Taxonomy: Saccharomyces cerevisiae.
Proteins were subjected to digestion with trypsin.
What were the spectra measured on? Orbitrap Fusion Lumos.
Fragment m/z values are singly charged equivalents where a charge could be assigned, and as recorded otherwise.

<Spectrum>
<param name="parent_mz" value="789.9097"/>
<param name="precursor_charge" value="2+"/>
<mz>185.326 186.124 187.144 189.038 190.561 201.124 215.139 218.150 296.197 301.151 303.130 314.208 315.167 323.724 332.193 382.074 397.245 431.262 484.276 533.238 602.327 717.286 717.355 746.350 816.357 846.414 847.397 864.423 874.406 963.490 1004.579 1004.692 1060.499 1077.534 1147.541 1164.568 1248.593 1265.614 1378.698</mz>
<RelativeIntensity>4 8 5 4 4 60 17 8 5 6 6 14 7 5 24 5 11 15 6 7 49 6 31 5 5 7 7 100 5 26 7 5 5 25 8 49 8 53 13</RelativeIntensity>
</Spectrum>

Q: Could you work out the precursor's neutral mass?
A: Applying (m/z − 1.00728) × 2 yields 1577.805 Da.

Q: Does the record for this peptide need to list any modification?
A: Negative.

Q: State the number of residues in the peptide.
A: Peptide length = 15 residues.

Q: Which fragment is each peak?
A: [(218.150, "y2"), (332.193, "y3"), (431.262, "y4"), (602.327, "y6"), (717.355, "y7"), (864.423, "y8"), (963.490, "y9"), (1077.534, "y10"), (1164.568, "y11"), (1265.614, "y12"), (1378.698, "y13"), (201.124, "b2"), (314.208, "b3"), (315.167, "y3-NH3"), (846.414, "y8-H2O"), (847.397, "y8-NH3"), (1060.499, "y10-NH3"), (1147.541, "y11-NH3"), (1248.593, "y12-NH3"), (296.197, "b3-H2O"), (397.245, "b4-H2O"), (484.276, "b5-H2O"), (187.144, "LT-CO internal"), (215.139, "LT internal"), (301.151, "SNV internal"), (303.130, "TSN internal")]

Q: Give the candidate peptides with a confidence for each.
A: SILTSNVFDGNVNAK
Confidence: high